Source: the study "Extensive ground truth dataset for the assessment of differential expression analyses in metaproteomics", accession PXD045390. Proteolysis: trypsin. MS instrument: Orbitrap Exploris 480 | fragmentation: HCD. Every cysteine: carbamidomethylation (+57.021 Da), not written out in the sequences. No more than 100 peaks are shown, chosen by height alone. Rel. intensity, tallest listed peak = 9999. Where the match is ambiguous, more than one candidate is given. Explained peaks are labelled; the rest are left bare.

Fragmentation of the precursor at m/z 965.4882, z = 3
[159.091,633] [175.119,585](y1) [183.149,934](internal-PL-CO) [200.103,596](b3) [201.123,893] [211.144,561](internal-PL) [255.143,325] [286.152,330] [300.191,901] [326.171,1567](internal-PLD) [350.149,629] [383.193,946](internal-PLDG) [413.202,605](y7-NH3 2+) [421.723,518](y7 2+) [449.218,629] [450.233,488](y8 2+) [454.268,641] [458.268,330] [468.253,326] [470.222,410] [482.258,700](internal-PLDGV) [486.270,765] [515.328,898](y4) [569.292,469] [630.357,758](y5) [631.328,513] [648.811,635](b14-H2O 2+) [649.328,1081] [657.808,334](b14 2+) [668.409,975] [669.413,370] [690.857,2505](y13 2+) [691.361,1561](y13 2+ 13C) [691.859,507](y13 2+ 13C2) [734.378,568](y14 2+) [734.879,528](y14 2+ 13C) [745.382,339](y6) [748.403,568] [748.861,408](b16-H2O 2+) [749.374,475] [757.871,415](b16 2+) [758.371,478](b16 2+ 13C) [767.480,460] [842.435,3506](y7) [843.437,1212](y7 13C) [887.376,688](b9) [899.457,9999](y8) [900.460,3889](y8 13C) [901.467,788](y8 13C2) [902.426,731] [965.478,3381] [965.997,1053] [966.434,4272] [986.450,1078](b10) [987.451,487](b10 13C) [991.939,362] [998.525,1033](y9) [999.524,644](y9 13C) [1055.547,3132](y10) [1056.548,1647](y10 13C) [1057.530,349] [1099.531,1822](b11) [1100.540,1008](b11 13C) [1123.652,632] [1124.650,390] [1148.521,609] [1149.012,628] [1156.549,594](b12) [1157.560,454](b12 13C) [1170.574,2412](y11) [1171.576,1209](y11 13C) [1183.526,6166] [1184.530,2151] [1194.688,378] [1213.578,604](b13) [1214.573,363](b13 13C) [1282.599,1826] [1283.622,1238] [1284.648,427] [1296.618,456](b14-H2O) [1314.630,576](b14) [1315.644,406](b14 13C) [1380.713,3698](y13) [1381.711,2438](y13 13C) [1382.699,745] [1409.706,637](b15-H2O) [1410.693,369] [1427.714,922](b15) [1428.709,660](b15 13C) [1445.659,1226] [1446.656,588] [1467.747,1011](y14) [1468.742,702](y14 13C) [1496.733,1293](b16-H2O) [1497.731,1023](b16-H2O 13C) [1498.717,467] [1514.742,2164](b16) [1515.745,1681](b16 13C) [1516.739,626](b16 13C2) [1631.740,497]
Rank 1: AGAMNAAYHVLGGTLSPLDGVGPDDLNIR
Confidence: 0.99
Competing matches: none in contention
PTMs: none | Formula: C125H200N36O41S | Calculated mass: 2893.4392 Da | Mass error: +1.2 ppm | Matched intensity: 64% | Bond coverage: 18 of 28 | Observed mass: 2893.443 Da | Order taken from the database: A1-A3, M4-H9, P17-L18, L26-I28
Probable co-eluting peptide: SLVWYVPENFEEAGYK [z=2] - b2 201.123 | b3 300.191 | b4 486.270 | b6 748.403 | y10 1183.526 | y11 1282.599 | y12 1445.659 | y13 1631.740